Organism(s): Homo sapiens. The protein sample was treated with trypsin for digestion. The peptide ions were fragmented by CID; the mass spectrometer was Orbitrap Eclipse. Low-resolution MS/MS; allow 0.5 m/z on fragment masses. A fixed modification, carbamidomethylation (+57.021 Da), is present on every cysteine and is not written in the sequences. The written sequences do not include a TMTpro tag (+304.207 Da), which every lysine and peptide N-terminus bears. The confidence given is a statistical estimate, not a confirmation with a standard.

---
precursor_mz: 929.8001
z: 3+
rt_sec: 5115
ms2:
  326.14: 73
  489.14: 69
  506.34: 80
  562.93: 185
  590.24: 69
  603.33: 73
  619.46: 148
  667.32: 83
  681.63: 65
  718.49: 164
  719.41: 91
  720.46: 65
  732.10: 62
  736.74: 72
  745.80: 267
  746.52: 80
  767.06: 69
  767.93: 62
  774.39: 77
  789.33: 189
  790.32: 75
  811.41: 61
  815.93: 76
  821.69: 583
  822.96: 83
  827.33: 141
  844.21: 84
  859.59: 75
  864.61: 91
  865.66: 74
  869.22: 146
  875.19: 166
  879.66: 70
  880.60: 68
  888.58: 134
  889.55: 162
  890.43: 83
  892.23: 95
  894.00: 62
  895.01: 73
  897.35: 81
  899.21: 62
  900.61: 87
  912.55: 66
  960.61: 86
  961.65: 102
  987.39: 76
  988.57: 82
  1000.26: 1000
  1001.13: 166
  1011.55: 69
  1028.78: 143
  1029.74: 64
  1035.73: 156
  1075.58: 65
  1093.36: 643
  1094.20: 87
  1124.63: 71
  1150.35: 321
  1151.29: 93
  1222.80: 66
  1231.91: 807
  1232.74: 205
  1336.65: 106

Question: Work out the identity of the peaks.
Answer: [(326.14, "y2"), (489.14, "y3"), (506.34, "b6++"), (562.93, "b7++"), (619.46, "b8++"), (718.49, "y9++ or b4-NH3"), (732.10, "y5"), (767.06, "y10-H2O++"), (789.33, "y6"), (790.32, "y6 isotope"), (864.61, "b5"), (1000.26, "b12++"), (1011.55, "b6"), (1028.78, "b13++"), (1093.36, "b14++"), (1124.63, "b7"), (1150.35, "b15++"), (1222.80, "b16-H2O++"), (1231.91, "b16++"), (1336.65, "y8")]

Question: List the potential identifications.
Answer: TNTNEFLIDVDKGENYCF (0.99)

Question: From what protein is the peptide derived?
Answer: Tissue factor (F3, P13726), residues 202 to 219.